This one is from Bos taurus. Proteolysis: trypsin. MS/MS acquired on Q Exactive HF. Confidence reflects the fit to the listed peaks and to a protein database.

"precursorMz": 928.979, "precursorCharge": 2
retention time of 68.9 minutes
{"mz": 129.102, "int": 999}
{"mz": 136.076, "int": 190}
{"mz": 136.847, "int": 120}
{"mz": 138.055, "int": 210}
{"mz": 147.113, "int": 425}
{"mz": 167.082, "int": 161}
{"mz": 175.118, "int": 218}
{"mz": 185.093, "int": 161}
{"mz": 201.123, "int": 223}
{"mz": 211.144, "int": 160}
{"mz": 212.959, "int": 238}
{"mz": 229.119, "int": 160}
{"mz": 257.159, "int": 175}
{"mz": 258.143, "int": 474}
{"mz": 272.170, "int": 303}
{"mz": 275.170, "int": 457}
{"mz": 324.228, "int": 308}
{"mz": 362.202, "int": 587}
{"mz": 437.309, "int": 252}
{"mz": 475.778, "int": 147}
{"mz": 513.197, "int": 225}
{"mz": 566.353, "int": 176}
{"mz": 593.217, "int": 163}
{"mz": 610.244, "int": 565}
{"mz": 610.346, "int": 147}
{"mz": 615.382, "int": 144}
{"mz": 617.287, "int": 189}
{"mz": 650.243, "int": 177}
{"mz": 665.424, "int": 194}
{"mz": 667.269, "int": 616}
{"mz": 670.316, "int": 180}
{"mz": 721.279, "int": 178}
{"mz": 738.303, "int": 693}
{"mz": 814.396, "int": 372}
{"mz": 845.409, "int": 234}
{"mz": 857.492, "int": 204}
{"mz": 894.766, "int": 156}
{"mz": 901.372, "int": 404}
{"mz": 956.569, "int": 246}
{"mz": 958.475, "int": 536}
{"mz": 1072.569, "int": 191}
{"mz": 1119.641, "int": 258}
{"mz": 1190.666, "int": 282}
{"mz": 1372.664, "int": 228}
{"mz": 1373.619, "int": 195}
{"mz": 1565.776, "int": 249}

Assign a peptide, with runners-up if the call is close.
KYPLLLEVYAGPC[Trioxidation]SQK
Match probability: 90%
Other candidates: none

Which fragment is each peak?
y1 147.11, y2 275.17, y3 362.20, y4 513.20, y5 610.24, y6 667.27, y7 738.30, y8 901.37, y14 1565.78, b5 615.38, b8 956.57, b9 1119.64, b10 1190.67, y1-H2O 129.10, y2-H2O 257.16, y2-NH3 258.14, y5-NH3 593.22, y6-NH3 650.24, y7-NH3 721.28, int. EV-CO 201.12, int. PL 211.14, int. EV 229.12, int. PLL 324.23, int. PLLL 437.31, int. PLLLE 566.35, int. PLLLEV 665.42, Imm-Y 136.08

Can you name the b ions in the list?
b5, b8, b9 and b10.

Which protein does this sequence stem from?
Dipeptidyl peptidase 4 (DPP4, P81425), residues 538 to 553.

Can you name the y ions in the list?
y1, y2, y3, y4, y5, y6, y7, y8 and y14.

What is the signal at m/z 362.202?
Identity of m/z 362.202: y3 - the last 3 residues (SQK), charge 1+.